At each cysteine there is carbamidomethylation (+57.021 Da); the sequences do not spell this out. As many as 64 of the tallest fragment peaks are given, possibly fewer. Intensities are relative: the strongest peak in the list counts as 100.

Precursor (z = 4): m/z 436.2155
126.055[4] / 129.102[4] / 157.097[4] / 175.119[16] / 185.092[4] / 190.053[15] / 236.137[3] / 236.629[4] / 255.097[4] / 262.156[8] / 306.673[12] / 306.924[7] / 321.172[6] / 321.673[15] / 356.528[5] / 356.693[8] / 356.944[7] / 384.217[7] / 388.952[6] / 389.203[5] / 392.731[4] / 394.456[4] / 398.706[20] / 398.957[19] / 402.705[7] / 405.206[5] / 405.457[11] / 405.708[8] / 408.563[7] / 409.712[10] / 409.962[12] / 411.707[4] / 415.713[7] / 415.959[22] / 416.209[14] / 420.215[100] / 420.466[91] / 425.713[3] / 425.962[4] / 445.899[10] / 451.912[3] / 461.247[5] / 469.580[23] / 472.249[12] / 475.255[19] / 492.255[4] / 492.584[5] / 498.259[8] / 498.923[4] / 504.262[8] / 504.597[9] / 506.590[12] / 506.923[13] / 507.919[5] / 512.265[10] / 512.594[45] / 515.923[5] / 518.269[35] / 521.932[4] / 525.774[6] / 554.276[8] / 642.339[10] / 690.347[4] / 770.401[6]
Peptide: (ac)-M(ox)EAERGPERRPAER
Match confidence: very strong
Modified residues: acetylation on the N-terminus and oxidation on M1; Intensity explained: 47%; Protein: Tubulin--tyrosine ligase-like protein 12 (TTLL12, Q14166); Residues whose order the peaks leave open: A3-E4, G6-E8, P11-E13
Fragment ions: y1 at 175.119; y4 at 472.249; y4++ at 236.629; y6++ at 392.731; y6+++ at 262.156; y9+++ at 356.528; y10+++ at 408.563; y12+++ at 475.255; y12++++ at 356.693; y13+++ at 518.269; y13++++ at 388.952; b1 at 190.053; y6-NH3++ at 384.217; y9-NH3++ at 525.774; b2-CH4SO at 255.097; prec-CH4SO++++ at 420.215; y12++++ isotope at 356.944; y13++++ isotope at 389.203; prec-CH4SO++++ isotope at 420.466

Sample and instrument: The origin of the sample is Homo sapiens. Conditions of this sample: clinical group: histologically normal; time: fetal; material: ovary; extract: basic reversed-phase peptide fractionation; method: basic reversed-phase fractionation, LTQ Orbitrap Elite; fraction: 05. Proteins were digested with trypsin. Peptide fragmentation: HCD.